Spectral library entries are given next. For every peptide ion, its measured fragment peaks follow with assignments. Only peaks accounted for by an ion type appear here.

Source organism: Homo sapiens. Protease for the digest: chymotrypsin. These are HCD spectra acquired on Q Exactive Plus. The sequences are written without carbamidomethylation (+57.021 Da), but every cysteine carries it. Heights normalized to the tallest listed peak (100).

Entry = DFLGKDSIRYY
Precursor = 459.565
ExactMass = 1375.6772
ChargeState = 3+
120.08 (44) (imm F)
136.08 (19) (imm Y)
143.12 (2) (internal-LG-CO)
171.11 (2) (internal-LG)
173.13 (5) (internal-SI-CO)
182.08 (9) (y1)
183.11 (3) (internal-SI-H2O)
186.12 (19) (internal-GK)
201.12 (7) (internal-SI)
235.11 (100) (a2)
245.09 (3) (b2-H2O)
263.10 (12) (b2)
299.21 (2) (internal-LGK)
301.15 (6) (internal-GKD)
345.15 (2) (y2)
357.22 (1) (internal-SIR)
414.24 (4) (internal-LGKD)
464.23 (4) (y7-NH3++)
472.25 (2) (internal-DSIR)
472.74 (16) (y7++)
484.22 (2) (y3-NH3)
492.25 (3) (y8-H2O++)
548.79 (4) (y9-H2O++)
557.80 (29) (y9++)
614.33 (8) (y4)
701.36 (24) (y5)
798.38 (2) (y6-H2O)
799.36 (1) (y6-NH3)
816.39 (51) (y6)
944.48 (3) (y7)
1001.50 (11) (y8)
END
Reliability: 99%

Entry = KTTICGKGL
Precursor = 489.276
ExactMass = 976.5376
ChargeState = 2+
101.11 (19) (a1)
132.10 (25) (y1)
133.04 (17) (imm C(cam))
171.11 (9) (y2-H2O)
189.12 (51) (y2)
212.14 (29) (b2-H2O)
213.12 (10) (b2-NH3)
230.15 (30) (b2)
317.22 (28) (y3)
331.14 (7) (internal-ICG)
331.20 (8) (b3)
346.15 (91) (internal-CGK)
374.24 (51) (y4)
375.17 (13) (internal-TIC)
403.17 (9) (internal-CGKG)
414.72 (10) (b8-H2O++)
416.29 (14) (a4)
423.73 (22) (b8++)
426.27 (7) (b4-H2O)
432.19 (7) (internal-TICG)
444.28 (16) (b4)
476.21 (6) (internal-TTIC)
480.27 (37) (precursor-H2O++)
480.76 (46) (precursor-NH3++)
517.24 (5) (y5-NH3)
534.27 (88) (y5)
576.32 (6) (a5)
586.30 (10) (b5-H2O)
604.31 (13) (b5)
643.32 (15) (b6-H2O)
647.35 (34) (y6)
661.33 (37) (b6)
730.38 (15) (y7-H2O)
748.40 (81) (y7)
789.42 (30) (b7)
831.44 (19) (y8-H2O)
849.45 (100) (y8)
END
Reliability: 99%

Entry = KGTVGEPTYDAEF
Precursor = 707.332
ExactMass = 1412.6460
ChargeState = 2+
102.06 (46) (imm E)
120.08 (100) (imm F)
136.08 (71) (imm Y)
159.08 (16) (internal-GT)
166.09 (96) (y1)
171.11 (6) (internal-PT-CO)
173.09 (12) (internal-AE-CO)
173.13 (4) (internal-TV-CO)
183.11 (5) (internal-TV-H2O)
186.12 (8) (b2)
187.07 (23) (internal-GE)
199.11 (7) (internal-PT)
201.09 (38) (internal-AE)
201.12 (5) (internal-TV)
269.16 (5) (b3-H2O)
277.12 (82) (y2-H2O)
279.10 (27) (internal-YD)
295.13 (9) (y2)
316.11 (10) (internal-DAE)
348.15 (5) (y3-H2O)
350.14 (7) (internal-YDA)
362.17 (6) (internal-PTY)
380.14 (4) (internal-TYD)
385.70 (6) (b8++)
386.25 (9) (b4)
477.20 (39) (internal-PTYD)
479.18 (5) (internal-YDAE)
515.74 (15) (b10-H2O++)
524.75 (21) (b10++)
544.31 (9) (a6)
554.29 (17) (b6-H2O)
555.28 (6) (b6-NH3)
572.30 (82) (b6)
669.35 (6) (b7)
677.28 (10) (internal-PTYDAE)
752.39 (20) (b8-H2O)
770.40 (56) (b8)
933.46 (24) (b9)
1030.49 (5) (b10-H2O)
1048.49 (75) (b10)
1101.50 (10) (b11-H2O)
1119.53 (62) (b11)
1248.57 (25) (b12)
END
Reliability: 99%

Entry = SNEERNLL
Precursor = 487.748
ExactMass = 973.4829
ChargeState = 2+
102.06 (13) (imm E)
132.10 (51) (y1)
174.09 (11) (a2)
185.06 (34) (b2-NH3)
200.14 (7) (internal-NL-CO)
202.08 (71) (b2)
216.10 (5) (internal-NE-CO)
228.13 (3) (internal-NL)
244.09 (4) (internal-NE)
245.19 (9) (y2)
314.10 (11) (b3-NH3)
331.12 (10) (b3)
357.15 (4) (b6-NH3++)
365.66 (6) (b6++)
384.24 (4) (internal-RNL)
413.69 (3) (b7-NH3++)
422.20 (3) (b7++)
498.30 (5) (y4-NH3)
515.33 (27) (y4)
529.24 (8) (internal-NEER)
599.24 (8) (b5-NH3)
616.27 (11) (b5)
626.36 (5) (y5-H2O)
627.35 (3) (y5-NH3)
644.37 (52) (y5)
702.31 (7) (a6)
712.30 (4) (b6-H2O)
713.28 (51) (b6-NH3)
730.31 (54) (b6)
755.40 (14) (y6-H2O)
756.39 (9) (y6-NH3)
773.41 (100) (y6)
815.40 (22) (a7)
826.36 (19) (b7-NH3)
843.39 (23) (b7)
870.43 (7) (y7-NH3)
887.45 (8) (y7)
END
Reliability: 99%

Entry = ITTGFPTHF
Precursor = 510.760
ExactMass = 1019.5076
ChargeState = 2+
110.07 (42) (imm H)
120.08 (52) (imm F)
159.08 (5) (internal-TG)
166.09 (20) (y1)
175.11 (5) (internal-TT-CO)
185.09 (9) (internal-TT-H2O)
187.14 (87) (a2)
197.13 (28) (b2-H2O)
203.10 (7) (internal-TT)
205.10 (4) (internal-GF)
215.14 (45) (b2)
239.12 (4) (internal-TH)
251.13 (3) (y4++)
285.13 (5) (y2-H2O)
298.18 (9) (b3-H2O)
303.14 (66) (y2)
306.14 (7) (internal-TGF)
318.16 (7) (internal-PTH-H2O)
324.66 (5) (y5++)
336.17 (12) (internal-PTH)
394.69 (11) (y7-H2O++)
404.19 (11) (y3)
407.19 (3) (internal-TTGF)
483.23 (14) (y4-H2O)
501.24 (100) (y4)
648.31 (19) (y5)
687.32 (7) (y6-H2O)
705.33 (31) (y6)
788.37 (10) (y7-H2O)
806.38 (57) (y7)
907.43 (29) (y8)
END
Reliability: 99%